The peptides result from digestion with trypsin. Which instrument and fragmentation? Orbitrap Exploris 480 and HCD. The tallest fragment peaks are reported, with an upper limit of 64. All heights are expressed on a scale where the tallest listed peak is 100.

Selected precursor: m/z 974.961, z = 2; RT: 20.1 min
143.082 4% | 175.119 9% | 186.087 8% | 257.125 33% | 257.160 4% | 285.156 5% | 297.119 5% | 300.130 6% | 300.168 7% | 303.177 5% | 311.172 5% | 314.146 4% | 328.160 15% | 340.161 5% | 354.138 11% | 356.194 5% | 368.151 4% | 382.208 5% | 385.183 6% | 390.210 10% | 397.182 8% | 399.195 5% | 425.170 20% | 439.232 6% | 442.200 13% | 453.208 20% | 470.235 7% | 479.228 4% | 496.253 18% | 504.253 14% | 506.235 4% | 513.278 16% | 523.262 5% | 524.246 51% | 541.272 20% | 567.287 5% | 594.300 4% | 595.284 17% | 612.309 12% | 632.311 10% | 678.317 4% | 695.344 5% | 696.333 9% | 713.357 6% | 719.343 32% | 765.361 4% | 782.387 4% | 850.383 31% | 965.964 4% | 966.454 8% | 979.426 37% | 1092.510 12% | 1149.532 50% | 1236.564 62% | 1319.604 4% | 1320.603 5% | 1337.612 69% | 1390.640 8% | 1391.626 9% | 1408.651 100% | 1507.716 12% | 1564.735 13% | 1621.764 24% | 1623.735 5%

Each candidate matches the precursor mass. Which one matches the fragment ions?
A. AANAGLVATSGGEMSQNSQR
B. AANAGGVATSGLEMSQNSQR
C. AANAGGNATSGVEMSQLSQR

AANAGGVATSGLEMSQNSQR, choice B. Matched b and y ions stand at 14 for A, 24 for B and 11 for C.

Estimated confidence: very high
Assignments: y1+ (175.119), y2+ (303.177), y3+ (390.210), y4+ (504.253), y5+ (632.311), y6+ (719.343), y7+ (850.383), y8+ (979.426), y9+ (1092.510), y10+ (1149.532), y11+ (1236.564), y12+ (1337.612), y13+ (1408.651), y14+ (1507.716), y15+ (1564.735), y16+ (1621.764), b2+ (143.082), b3+ (257.125), b4+ (328.160), b5+ (385.183), b6+ (442.200), b7+ (541.272), b8+ (612.309), b9+ (713.357), y12-H2O+ (1319.604), y13-H2O+ (1390.640), y13-NH3+ (1391.626), b7-H2O+ (523.262), b7-NH3+ (524.246), b8-H2O+ (594.300), b8-NH3+ (595.284), b9-H2O+ (695.344), b9-NH3+ (696.333), a4+ (300.168), a7+ (513.278), parent-NH3++ (966.454), internal AN (186.087), internal AGGV (285.156), internal NAGG (300.130), internal ANAG (314.146), y12-H2O+ M+1 (1320.603)